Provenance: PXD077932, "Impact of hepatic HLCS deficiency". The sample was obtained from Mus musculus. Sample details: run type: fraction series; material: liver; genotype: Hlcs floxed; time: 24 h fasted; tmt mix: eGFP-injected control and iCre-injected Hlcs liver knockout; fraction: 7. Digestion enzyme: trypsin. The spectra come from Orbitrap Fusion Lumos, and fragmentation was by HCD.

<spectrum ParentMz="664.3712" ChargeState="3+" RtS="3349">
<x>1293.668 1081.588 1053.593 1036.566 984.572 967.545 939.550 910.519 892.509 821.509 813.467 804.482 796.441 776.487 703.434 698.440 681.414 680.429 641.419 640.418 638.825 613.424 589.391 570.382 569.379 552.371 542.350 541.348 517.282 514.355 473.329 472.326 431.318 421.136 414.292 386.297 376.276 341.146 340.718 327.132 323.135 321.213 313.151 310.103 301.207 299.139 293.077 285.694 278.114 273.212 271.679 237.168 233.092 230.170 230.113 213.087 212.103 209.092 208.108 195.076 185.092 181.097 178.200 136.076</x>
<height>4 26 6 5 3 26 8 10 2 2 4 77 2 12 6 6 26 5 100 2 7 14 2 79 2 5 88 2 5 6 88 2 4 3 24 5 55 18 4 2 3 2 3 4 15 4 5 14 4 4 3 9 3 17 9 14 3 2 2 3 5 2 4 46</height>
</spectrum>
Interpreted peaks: Y immonium = 136.076; int. PD-CO = 185.092; int. NP = 212.103; int. PD = 213.087; tag ion = 230.170; y2^2+ = 237.168; a1 = 273.212; int. YN = 278.114; y3^2+ = 285.694; int. YY-CO = 299.139; b1 = 301.207; int. YY = 327.132; int. PDQ = 341.146; y1 = 376.276; a2 = 386.297; b2 = 414.292; y2 = 473.329; a3 = 514.355; b3 = 542.350; y3-H2O = 552.371; y3 = 570.382; a4 = 613.424; b4 = 641.419; y4-H2O = 680.429; y4-NH3 = 681.414; y4 = 698.440; a5 = 776.487; y5-NH3 = 796.441; b5 = 804.482; y5 = 813.467; y6-H2O = 892.509; y6 = 910.519; a6 = 939.550; b6 = 967.545; a7 = 1053.593; b7 = 1081.588; b9 = 1293.668
Call: (tmt)-AIQVYYNPDQPPK(tmt) 0.99
Chemical formula: C87[13C]8H145N19[15N]2O25
Calculated mass: 1990.0930 Da
Matched intensity: 90%
Cleavages seen: 12 of 12
Precursor neutral mass: 1990.092 Da
Order not fixed by the main ion series: none